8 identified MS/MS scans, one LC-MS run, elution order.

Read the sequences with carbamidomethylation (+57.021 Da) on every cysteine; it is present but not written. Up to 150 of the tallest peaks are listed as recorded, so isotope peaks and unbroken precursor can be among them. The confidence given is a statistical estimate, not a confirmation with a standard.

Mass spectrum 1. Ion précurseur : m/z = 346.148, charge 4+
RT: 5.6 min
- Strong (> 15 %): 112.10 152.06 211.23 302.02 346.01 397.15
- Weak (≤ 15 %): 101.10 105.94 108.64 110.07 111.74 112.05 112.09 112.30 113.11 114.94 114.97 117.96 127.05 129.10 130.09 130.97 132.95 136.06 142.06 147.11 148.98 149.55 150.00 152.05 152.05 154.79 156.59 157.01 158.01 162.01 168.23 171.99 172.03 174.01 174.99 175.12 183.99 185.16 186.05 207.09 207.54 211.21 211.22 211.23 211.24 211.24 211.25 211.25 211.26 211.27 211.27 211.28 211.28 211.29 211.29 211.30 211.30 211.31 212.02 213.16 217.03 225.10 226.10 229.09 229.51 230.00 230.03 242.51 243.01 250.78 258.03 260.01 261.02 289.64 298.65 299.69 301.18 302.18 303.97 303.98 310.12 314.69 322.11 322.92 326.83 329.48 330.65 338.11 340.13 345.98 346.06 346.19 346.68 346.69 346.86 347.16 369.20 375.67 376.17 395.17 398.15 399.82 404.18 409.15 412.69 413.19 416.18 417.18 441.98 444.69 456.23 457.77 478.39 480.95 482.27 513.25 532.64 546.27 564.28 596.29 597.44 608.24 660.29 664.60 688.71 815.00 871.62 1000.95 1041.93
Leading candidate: SHDGPGGNM[Oxidation]GSGHR
Confidence: fairly confident
Monoisotopic mass: 1380.5589 Da | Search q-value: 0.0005 | Protein's organism: Mus musculus | Observed mass: 1380.563 Da
Explained peaks: 175.12 y1, 156.59 y2 2+, 369.20 y3, 456.23 y4, 513.25 y5, 660.29 y6, 330.65 y6 2+, 416.18 y8 2+, 444.69 y9 2+, 225.10 b2, 340.13 b3, 397.15 b4, 608.24 b7, 596.29 y6-CH4SO, 298.65 y6-CH4SO 2+, 412.69 y9-CH4SO 2+, 207.09 b2-H2O, 322.11 b3-H2O, 110.07 imm. H, 112.09 imm. R-NH3, 398.15 b4 isotope, 413.19 y9-CH4SO 2+ isotope

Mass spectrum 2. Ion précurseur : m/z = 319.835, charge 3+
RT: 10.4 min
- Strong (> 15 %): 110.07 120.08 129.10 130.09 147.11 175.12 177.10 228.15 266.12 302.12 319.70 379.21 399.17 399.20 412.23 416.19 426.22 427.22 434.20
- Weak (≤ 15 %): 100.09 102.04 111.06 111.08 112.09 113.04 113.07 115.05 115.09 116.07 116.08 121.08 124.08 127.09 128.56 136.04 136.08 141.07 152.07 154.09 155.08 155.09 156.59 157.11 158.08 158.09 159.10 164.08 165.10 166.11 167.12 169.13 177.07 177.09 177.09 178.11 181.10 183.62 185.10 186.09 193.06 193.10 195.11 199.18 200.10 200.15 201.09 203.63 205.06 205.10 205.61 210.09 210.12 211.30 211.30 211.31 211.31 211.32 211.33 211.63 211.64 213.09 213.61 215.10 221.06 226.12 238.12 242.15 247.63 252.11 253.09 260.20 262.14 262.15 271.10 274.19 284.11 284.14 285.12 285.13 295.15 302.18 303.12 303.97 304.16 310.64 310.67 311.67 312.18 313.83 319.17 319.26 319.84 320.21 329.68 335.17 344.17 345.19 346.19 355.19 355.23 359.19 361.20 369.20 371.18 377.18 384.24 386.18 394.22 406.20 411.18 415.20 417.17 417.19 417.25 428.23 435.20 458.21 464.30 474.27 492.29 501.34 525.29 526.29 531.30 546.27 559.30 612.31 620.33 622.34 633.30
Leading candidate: RAPSFHDK
Confidence: confident
Monoisotopic mass: 956.4828 Da | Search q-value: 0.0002 | Protein's organism: Mus musculus | Observed mass: 956.483 Da
Explained peaks: 147.11 y1, 262.14 y2, 399.20 y3, 200.10 y3 2+, 546.27 y4, 633.30 y5, 228.15 b2, 412.23 b4, 559.30 b5, 406.20 b7 2+, 129.10 y1-H2O, 130.09 y1-NH3, 394.22 b4-H2O, 200.15 a2, 384.24 a4, 531.30 a5, 313.83 prec-H2O 3+, 319.84 prec 3+, 110.07 imm. H, 112.09 imm. R-NH3, 120.08 imm. F, 111.08 imm. H isotope, 121.08 imm. F isotope

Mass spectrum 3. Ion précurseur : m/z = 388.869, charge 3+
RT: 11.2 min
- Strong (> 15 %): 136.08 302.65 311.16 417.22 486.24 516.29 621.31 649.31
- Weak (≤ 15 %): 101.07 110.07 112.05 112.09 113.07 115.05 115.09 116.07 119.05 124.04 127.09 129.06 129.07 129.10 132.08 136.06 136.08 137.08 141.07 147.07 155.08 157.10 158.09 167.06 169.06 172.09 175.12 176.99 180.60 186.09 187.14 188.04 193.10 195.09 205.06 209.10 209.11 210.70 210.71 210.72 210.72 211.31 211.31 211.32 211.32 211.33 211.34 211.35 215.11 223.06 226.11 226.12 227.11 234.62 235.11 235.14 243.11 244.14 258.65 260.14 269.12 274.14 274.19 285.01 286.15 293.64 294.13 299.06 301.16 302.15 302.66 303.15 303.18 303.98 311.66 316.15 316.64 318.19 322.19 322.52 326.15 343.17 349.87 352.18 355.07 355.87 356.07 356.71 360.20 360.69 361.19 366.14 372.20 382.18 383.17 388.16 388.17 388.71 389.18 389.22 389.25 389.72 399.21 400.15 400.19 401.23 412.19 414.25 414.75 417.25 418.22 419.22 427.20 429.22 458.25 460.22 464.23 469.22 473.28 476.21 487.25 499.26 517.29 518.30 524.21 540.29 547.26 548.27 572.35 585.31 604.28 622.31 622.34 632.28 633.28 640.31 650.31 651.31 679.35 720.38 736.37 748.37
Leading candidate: SRGQGYVGGQR
Confidence: confident
Monoisotopic mass: 1163.5796 Da | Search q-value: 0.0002 | Observed mass: 1163.585 Da
Explained peaks: 175.12 y1, 303.18 y2, 360.20 y3, 180.60 y3 2+, 417.22 y4, 209.11 y4 2+, 516.29 y5, 258.65 y5 2+, 679.35 y6, 736.37 y7, 244.14 b2, 301.16 b3, 429.22 b4, 215.11 b4 2+, 486.24 b5, 649.31 b6, 748.37 b7, 158.09 y1-NH3, 286.15 y2-NH3, 343.17 y3-NH3, 172.09 y3-NH3 2+, 399.21 y4-H2O, 400.19 y4-NH3, 499.26 y5-NH3, 227.11 b2-NH3, 412.19 b4-NH3, 469.22 b5-NH3, 234.62 b5-H2O 2+, 235.11 b5-NH3 2+, 632.28 b6-NH3, 316.15 b6-H2O 2+, 316.64 b6-NH3 2+, 401.23 a4, 458.25 a5, 621.31 a6, 720.38 a7, 115.05 int. GG, 129.10 int. VG-CO, 157.10 int. VG, 186.09 int. GQ, 243.11 int. GQG, 101.07 imm. Q, 112.09 imm. R-NH3, 136.08 imm. Y, 137.08 imm. Y isotope, 418.22 y4 isotope, 419.22 y4 2nd isotope, 487.25 b5 isotope, 517.29 y5 isotope, 518.30 y5 2nd isotope, 622.31 a6 isotope, 633.28 b6-NH3 isotope, 650.31 b6 isotope, 651.31 b6 2nd isotope

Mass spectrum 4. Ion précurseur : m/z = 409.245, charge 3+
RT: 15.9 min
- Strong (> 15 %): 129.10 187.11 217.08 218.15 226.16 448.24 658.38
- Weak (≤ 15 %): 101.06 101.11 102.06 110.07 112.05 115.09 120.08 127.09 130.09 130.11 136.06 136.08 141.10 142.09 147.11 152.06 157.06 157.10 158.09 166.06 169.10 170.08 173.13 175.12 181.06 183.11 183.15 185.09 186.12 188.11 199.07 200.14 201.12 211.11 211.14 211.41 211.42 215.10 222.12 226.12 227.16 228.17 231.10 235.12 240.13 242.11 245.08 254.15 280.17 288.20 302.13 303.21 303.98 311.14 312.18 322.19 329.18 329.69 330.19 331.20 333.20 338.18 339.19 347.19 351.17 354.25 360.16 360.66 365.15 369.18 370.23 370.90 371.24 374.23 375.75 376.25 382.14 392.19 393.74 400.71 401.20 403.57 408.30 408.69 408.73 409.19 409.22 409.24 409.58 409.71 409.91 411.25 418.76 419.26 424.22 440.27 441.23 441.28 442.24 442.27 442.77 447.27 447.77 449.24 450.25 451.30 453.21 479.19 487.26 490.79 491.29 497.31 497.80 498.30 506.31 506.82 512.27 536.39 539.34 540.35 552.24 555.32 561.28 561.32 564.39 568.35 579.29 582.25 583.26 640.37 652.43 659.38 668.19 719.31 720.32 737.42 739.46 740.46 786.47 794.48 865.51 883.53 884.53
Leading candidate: DVKPKPITEAK
Confidence: confident
Monoisotopic mass: 1224.7078 Da | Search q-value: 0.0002 | Protein's organism: Mus musculus | Observed mass: 1224.713 Da
Explained peaks: 147.11 y1, 218.15 y2, 347.19 y3, 448.24 y4, 561.32 y5, 658.38 y6, 329.69 y6 2+, 786.47 y7, 393.74 y7 2+, 883.53 y8, 442.27 y8 2+, 506.31 y9 2+, 370.90 y10 3+, 215.10 b2, 568.35 b5, 333.20 b6 2+, 440.27 b8 2+, 129.10 y1-H2O, 130.09 y1-NH3, 200.14 y2-H2O, 201.12 y2-NH3, 329.18 y3-H2O, 640.37 y6-H2O, 865.51 y8-H2O, 497.31 y9-H2O 2+, 497.80 y9-NH3 2+, 187.11 a2, 403.57 prec-NH3 3+, 409.24 prec 3+, 302.13 int. TEA, 354.25 int. KPK, 441.23 int. PITE, 451.30 int. KPKP, 512.27 int. PITEA, 101.11 imm. K, 102.06 imm. E, 130.11 y1-H2O isotope, 188.11 a2 isotope, 330.19 y6 2+ isotope, 371.24 y10 3+ isotope, 409.58 prec 3+ isotope, 409.91 prec 3+ 2nd isotope, 442.77 y8 2+ isotope, 449.24 y4 isotope, 498.30 y9-NH3 2+ isotope, 506.82 y9 2+ isotope, 659.38 y6 isotope, 884.53 y8 isotope

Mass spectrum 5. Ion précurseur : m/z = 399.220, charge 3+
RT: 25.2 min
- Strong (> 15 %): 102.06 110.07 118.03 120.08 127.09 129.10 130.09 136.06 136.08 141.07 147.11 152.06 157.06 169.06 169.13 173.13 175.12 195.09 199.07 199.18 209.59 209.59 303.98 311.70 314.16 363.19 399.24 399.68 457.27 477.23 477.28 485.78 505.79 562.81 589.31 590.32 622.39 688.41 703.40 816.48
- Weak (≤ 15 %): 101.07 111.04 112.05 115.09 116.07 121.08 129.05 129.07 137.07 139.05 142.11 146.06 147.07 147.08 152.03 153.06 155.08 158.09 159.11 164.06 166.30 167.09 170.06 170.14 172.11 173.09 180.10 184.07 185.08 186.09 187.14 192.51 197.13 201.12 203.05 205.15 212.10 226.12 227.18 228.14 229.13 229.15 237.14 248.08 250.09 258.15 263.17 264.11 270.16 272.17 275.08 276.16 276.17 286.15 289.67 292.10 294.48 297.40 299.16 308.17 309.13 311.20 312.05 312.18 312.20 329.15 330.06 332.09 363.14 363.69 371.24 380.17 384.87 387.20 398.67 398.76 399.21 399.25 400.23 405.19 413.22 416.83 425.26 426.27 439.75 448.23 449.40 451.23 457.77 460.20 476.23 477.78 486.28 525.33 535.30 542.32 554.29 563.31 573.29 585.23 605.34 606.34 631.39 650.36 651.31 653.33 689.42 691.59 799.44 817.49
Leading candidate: ANGHLLLNSEK
Confidence: confident
Monoisotopic mass: 1194.6357 Da | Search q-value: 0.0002 | Protein's organism: Mus musculus | Observed mass: 1194.638 Da
Explained peaks: 147.11 y1, 276.16 y2, 363.19 y3, 477.23 y4, 590.32 y5, 703.40 y6, 816.48 y7, 477.28 y8 2+, 505.79 y9 2+, 562.81 y10 2+, 186.09 b2, 380.17 b4, 606.34 b6, 129.10 y1-H2O, 130.09 y1-NH3, 258.15 y2-H2O, 173.09 y3-H2O 2+, 460.20 y4-NH3, 573.29 y5-NH3, 554.29 y10-NH3 2+, 169.06 b2-NH3, 363.14 b4-NH3, 476.23 b5-NH3, 589.31 b6-NH3, 158.09 a2, 308.17 int. GHL, 309.13 int. NGH, 102.06 imm. E, 110.07 imm. H, 170.06 b2-NH3 isotope, 477.78 y8 2+ isotope, 563.31 y10 2+ isotope, 817.49 y7 isotope

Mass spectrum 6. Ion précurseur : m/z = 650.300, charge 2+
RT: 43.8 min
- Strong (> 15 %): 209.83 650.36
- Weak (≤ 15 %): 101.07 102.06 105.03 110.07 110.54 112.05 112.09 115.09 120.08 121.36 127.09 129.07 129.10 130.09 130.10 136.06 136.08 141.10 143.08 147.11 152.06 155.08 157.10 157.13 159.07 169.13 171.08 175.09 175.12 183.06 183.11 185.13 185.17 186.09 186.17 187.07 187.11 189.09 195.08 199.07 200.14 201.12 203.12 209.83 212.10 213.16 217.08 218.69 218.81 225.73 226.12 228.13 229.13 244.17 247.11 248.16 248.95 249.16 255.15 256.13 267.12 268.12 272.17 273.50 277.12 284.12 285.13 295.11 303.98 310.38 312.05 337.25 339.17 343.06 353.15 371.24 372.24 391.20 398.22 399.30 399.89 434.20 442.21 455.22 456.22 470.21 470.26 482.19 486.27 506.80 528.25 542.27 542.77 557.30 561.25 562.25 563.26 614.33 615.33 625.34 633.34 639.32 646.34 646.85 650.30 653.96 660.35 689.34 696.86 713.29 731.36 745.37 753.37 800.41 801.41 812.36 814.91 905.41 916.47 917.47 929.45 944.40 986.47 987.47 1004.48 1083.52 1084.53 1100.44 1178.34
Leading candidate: ESPGEWGADVPR
Confidence: confident
Monoisotopic mass: 1298.5891 Da | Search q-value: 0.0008 | Protein's organism: Mus musculus | Observed mass: 1298.585 Da
Explained peaks: 175.12 y1, 272.17 y2, 371.24 y3, 486.27 y4, 557.30 y5, 614.33 y6, 800.41 y7, 929.45 y8, 986.47 y9, 1083.52 y10, 542.27 y10 2+, 217.08 b2, 255.15 y2-NH3, 199.07 b2-H2O, 353.15 b4-H2O, 482.19 b5-H2O, 102.06 a1, 189.09 a2, 284.12 int. PGE, 470.21 int. PGEW, 112.09 imm. R-NH3, 285.13 int. PGE isotope, 372.24 y3 isotope, 542.77 y10 2+ isotope, 615.33 y6 isotope, 801.41 y7 isotope, 987.47 y9 isotope, 1084.53 y10 isotope

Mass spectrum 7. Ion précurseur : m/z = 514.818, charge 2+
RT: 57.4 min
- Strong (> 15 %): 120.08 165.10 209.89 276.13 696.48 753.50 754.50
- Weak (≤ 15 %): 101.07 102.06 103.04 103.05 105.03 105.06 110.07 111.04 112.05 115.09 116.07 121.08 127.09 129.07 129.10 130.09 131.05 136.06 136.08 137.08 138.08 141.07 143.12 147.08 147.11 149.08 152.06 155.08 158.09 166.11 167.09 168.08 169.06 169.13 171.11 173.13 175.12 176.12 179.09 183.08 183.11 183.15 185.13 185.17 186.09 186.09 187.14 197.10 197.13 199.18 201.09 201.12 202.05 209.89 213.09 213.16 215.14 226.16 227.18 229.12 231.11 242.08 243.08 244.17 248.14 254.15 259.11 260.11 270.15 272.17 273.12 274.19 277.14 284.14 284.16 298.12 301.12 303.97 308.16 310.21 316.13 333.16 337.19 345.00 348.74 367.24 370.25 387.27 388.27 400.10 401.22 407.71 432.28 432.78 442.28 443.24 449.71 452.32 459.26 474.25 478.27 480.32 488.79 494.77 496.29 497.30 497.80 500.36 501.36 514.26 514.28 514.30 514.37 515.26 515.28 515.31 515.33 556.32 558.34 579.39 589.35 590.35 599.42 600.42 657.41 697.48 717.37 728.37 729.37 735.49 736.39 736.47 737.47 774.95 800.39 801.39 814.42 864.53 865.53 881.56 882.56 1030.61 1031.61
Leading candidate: FQGPVLLVR
Confidence: confident
Monoisotopic mass: 1027.6179 Da | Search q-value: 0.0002 | Protein's organism: Mus musculus | Observed mass: 1027.621 Da
Explained peaks: 175.12 y1, 274.19 y2, 387.27 y3, 500.36 y4, 599.42 y5, 696.48 y6, 348.74 y6 2+, 753.50 y7, 881.56 y8, 276.13 b2, 333.16 b3, 158.09 y1-NH3, 370.25 y3-NH3, 736.47 y7-NH3, 864.53 y8-NH3, 259.11 b2-NH3, 316.13 b3-NH3, 248.14 a2, 127.09 int. GP-CO, 155.08 int. GP, 169.13 int. PV-CO, 185.17 int. VL-CO, 186.09 int. QG, 197.13 int. PV, 199.18 int. LL-CO, 213.16 int. VL, 227.18 int. LL, 254.15 int. GPV, 310.21 int. PVL, 367.24 int. GPVL, 101.07 imm. Q, 120.08 imm. F, 121.08 imm. F isotope, 176.12 y1 isotope, 260.11 b2-NH3 isotope, 277.14 b2 isotope, 388.27 y3 isotope, 501.36 y4 isotope, 600.42 y5 isotope, 697.48 y6 isotope, 737.47 y7-NH3 isotope, 754.50 y7 isotope, 865.53 y8-NH3 isotope, 882.56 y8 isotope

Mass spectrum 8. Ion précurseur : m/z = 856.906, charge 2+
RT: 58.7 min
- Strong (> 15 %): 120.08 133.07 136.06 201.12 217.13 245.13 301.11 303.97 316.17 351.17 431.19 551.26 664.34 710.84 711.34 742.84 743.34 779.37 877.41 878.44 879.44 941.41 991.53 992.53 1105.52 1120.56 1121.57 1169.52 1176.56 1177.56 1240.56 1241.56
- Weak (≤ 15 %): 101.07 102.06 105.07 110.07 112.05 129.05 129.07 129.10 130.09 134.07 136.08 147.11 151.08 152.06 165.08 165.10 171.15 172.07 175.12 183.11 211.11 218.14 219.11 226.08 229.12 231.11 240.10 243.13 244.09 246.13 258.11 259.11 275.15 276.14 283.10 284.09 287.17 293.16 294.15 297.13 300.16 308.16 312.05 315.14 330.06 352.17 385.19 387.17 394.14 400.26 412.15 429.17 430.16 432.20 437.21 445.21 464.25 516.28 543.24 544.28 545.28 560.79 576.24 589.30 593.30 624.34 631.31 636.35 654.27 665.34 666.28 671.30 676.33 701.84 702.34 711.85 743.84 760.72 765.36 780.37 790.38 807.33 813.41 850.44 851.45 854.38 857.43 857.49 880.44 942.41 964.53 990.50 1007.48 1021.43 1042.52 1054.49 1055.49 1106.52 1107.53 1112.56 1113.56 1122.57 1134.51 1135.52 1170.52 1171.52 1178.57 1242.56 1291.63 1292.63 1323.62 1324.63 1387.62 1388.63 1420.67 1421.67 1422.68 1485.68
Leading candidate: EVPFADLSNM[Oxidation]EIGM[Oxidation]K
Confidence: fairly confident
Monoisotopic mass: 1711.7797 Da | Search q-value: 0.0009 | Protein's organism: Mus musculus | Observed mass: 1711.797 Da
Explained peaks: 147.11 y1, 294.15 y2, 351.17 y3, 464.25 y4, 593.30 y5, 854.38 y7, 941.41 y8, 1054.49 y9, 1169.52 y10, 1240.56 y11, 1387.62 y12, 742.84 y13 2+, 229.12 b2, 544.28 b5, 129.10 y1-H2O, 130.09 y1-NH3, 287.17 y3-CH4SO, 400.26 y4-CH4SO, 676.33 y6-CH4SO, 790.38 y7-CH4SO, 877.41 y8-CH4SO, 990.50 y9-CH4SO, 1105.52 y10-CH4SO, 1176.56 y11-CH4SO, 1323.62 y12-CH4SO, 1420.67 y13-CH4SO, 710.84 y13-CH4SO 2+, 211.11 b2-H2O, 308.16 b3-H2O, 102.06 a1, 201.12 a2, 516.28 a5, 300.16 int. ADL, 316.17 int. PFA, 431.19 int. PFAD, 631.31 int. PFADLS, 120.08 imm. F, 352.17 y3 isotope, 432.20 int. PFAD isotope, 545.28 b5 isotope, 711.34 y13-CH4SO 2+ isotope, 711.85 y13-CH4SO 2+ 2nd isotope, 743.34 y13 2+ isotope, 743.84 y13 2+ 2nd isotope, 942.41 y8 isotope, 1055.49 y9 isotope, 1106.52 y10-CH4SO isotope, 1107.53 y10-CH4SO 2nd isotope, 1170.52 y10 isotope, 1171.52 y10 2nd isotope, 1177.56 y11-CH4SO isotope, 1241.56 y11 isotope, 1242.56 y11 2nd isotope, 1324.63 y12-CH4SO isotope, 1388.63 y12 isotope, 1421.67 y13-CH4SO isotope, 1422.68 y13-CH4SO 2nd isotope

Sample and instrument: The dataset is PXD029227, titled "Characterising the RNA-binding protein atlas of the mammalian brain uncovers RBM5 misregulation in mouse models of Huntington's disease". Organism of origin: Mus musculus. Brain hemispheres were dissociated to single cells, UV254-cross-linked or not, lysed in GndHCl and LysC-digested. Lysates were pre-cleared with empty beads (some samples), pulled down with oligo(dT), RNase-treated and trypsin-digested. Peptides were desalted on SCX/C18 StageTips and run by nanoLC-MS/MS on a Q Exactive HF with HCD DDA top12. Sample conditions: material: brain hemisphere dissociated cells; genotype: wild type (R6/2 littermate); treatment: UV cross-linked (254 nm); extract: oligo(dT) pull-down of RNA-bound peptides; method: Q Exactive HF, C18 nanoLC, DDA. Cleavage enzyme: trypsin. Peptides were fragmented with HCD.